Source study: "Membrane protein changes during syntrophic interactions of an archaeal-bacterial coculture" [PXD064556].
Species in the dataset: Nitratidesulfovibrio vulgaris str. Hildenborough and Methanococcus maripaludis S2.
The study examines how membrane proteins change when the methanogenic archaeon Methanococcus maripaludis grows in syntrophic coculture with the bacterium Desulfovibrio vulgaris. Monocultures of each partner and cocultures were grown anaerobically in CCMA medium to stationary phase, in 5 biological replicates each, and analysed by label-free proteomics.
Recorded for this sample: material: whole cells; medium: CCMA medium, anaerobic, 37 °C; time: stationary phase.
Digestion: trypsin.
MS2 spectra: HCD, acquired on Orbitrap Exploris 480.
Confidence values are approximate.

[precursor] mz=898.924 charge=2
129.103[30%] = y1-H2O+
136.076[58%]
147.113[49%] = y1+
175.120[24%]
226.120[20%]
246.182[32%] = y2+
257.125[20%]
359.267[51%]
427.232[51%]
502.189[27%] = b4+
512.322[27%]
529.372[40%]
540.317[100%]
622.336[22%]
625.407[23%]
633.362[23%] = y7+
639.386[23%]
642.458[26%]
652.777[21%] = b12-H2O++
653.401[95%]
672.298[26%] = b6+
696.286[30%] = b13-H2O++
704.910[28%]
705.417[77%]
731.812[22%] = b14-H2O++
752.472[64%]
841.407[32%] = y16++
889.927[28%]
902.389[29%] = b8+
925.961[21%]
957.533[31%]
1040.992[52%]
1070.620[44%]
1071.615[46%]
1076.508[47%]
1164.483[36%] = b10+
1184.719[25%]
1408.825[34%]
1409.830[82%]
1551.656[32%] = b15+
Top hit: DRDDAVTEFDSASAAVK 0.90
Calculated monoisotopic mass: 1795.8224 Da
Matched intensity: 25%
Bond coverage: 7 of 16
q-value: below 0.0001
Organism: Nitratidesulfovibrio vulgaris
Order not shown by the fragments: R2-D4, A5-V6, T7-E8, F9-D10, S11-A15